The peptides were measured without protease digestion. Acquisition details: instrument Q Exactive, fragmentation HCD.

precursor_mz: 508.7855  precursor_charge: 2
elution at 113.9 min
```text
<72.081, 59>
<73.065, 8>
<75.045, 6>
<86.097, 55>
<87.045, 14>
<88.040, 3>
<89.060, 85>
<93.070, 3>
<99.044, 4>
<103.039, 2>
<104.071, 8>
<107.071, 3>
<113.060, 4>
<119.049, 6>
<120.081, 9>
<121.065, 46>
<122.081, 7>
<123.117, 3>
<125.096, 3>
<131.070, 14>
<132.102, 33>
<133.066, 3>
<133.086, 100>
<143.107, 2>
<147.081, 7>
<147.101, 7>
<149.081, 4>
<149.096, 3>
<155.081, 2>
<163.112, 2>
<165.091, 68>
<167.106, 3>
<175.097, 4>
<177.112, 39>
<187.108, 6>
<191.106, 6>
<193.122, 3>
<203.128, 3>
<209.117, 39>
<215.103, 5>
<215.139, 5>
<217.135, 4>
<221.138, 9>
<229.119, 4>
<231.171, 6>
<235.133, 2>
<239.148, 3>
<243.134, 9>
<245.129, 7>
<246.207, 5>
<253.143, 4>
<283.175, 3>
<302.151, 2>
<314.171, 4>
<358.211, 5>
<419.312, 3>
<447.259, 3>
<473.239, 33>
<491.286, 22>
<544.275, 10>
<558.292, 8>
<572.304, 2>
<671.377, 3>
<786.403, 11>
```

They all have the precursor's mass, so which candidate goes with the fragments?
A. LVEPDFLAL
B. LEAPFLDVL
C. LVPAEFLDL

B, LEAPFLDVL. Looking at matched b and y ions, we get 1 for A, 7 for B and 1 for C.

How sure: near certain, 98%
Ion assignments: immonium V at 72.081, immonium L/I at 86.097, internal PFLD at 473.239, y1 at 132.102, b7 at 786.403, immonium F at 120.081, b2 at 243.134, b5 at 558.292, y2 at 231.171, internal PFL at 358.211, a2 at 215.139, b3 at 314.171, b6 at 671.377, immonium D at 88.040, internal PFLDV at 572.304